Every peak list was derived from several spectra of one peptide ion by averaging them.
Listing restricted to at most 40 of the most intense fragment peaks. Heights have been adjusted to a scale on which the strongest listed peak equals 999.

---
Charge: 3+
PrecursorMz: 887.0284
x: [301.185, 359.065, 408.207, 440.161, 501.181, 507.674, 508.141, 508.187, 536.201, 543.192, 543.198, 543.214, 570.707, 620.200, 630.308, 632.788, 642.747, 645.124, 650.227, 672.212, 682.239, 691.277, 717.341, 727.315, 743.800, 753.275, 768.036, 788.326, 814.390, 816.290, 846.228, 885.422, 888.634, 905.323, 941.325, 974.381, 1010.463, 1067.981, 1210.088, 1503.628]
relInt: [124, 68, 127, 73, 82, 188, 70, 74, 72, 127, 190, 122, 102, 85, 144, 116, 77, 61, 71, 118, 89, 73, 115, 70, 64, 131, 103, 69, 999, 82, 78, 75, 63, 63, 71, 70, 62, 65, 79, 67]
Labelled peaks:
301.185  y3
630.308  y8
682.239  b6
717.341  y9
743.800  y17-NH3++
753.275  b7
814.390  y10
885.422  y11
1503.628  y17
Top hit: M[Oxidation]YQGEGAGM[Oxidation]GAAAGMDEDAPSGGSGAGPK (prob. 80%); else M[Oxidation]YQGEGAGMGAAAGM[Oxidation]DEDAPSGGSGAGPK (prob. 10%)

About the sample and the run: Taxon: Zea mays. Peptides were fragmented with CID.